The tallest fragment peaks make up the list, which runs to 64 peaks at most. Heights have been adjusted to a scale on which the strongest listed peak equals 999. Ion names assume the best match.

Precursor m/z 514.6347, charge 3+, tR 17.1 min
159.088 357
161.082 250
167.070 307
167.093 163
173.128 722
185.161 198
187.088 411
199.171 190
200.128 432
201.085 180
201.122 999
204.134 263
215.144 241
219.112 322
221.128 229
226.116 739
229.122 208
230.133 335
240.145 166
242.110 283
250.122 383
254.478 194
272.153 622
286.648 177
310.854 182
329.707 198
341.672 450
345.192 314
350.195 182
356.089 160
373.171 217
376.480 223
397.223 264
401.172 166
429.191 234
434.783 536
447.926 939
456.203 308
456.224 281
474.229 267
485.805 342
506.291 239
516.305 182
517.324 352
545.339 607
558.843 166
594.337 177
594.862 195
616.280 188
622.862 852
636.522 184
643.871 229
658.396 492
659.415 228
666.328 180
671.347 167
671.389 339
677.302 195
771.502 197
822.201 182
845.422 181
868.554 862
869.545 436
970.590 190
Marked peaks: 173.13 a2, 201.12 b2, 226.12 internal-PGA, 242.11 internal-SPG, 434.78 y7^2+, 474.23 internal-PGAFT, 545.34 y4, 558.84 y9^2+, 622.86 y11^2+, 671.39 y12^2+, 771.50 y6, 868.55 y7
Peptide call: ISPGAFTPLLKLER
Confidence in the match: 90%
Mods: none
Elemental formula: C72H120N18O19
Calculated mass: 1540.8977 Da
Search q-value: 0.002
Precursor neutral mass: 1540.882 Da

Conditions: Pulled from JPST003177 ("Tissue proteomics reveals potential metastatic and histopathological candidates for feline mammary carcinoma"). For digestion, trypsin was used.